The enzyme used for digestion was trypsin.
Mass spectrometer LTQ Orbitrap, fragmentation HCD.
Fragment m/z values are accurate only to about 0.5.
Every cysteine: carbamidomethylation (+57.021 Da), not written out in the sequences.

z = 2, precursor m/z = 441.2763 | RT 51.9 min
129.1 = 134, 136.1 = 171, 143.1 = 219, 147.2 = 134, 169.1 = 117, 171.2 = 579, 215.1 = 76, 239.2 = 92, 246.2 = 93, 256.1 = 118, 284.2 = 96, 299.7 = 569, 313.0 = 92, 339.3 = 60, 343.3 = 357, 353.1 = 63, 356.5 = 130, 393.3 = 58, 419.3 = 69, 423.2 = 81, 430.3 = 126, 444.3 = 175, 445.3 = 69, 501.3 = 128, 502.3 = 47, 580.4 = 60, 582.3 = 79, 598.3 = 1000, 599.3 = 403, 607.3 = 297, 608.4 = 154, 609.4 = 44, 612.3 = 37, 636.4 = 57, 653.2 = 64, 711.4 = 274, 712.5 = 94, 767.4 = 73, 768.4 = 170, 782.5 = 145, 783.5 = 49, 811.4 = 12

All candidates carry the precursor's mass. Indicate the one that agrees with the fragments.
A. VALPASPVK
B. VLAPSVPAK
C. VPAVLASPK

Answer: A, VALPASPVK.

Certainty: 0.99
Fragment annotation:
  147.2 y1
  246.2 y2
  343.3 y3
  430.3 y4
  501.3 y5
  598.3 y6
  299.7 y6^2
  711.4 y7
  356.5 y7^2
  782.5 y8
  171.2 b2
  284.2 b3
  636.4 b7
  129.1 y1-H2O
  580.4 y6-H2O
  143.1 a2
  256.1 a3
  502.3 y5 iso1
  599.3 y6 iso1
  712.5 y7 iso1
  783.5 y8 iso1